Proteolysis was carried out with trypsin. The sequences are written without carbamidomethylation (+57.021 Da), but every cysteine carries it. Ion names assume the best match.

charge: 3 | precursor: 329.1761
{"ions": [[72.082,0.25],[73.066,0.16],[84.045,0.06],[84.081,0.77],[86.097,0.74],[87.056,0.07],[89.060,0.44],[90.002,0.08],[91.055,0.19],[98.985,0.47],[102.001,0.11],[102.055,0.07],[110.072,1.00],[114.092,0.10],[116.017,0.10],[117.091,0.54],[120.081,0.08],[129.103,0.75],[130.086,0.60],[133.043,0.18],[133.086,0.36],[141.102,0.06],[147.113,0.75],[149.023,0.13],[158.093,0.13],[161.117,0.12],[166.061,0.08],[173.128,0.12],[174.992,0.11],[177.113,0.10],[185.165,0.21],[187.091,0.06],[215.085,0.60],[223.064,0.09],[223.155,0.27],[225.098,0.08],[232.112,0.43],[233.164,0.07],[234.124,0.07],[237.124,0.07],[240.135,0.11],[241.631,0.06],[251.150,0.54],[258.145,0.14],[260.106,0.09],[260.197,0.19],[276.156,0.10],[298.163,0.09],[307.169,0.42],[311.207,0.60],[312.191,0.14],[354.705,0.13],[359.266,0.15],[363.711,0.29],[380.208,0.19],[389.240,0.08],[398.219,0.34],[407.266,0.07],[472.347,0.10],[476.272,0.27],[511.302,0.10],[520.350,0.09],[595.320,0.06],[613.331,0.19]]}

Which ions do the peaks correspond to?
72.08 -> Imm-V; 84.05 -> Imm-E-H2O; 84.08 -> Imm-K-NH3; 86.10 -> Imm-L/I; 102.06 -> Imm-E; 110.07 -> Imm-H; 129.10 -> y1-H2O; 130.09 -> y1-NH3; 133.04 -> a1; 147.11 -> y1; 232.11 -> a2; 258.15 -> y2-H2O; 260.11 -> b2; 276.16 -> y2; 298.16 -> y5-H2O^2; 307.17 -> y5^2; 354.71 -> y6-H2O^2; 363.71 -> y6^2; 389.24 -> y3; 476.27 -> y4; 595.32 -> y5-H2O; 613.33 -> y5

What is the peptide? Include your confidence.
  CVIHSLEK, very high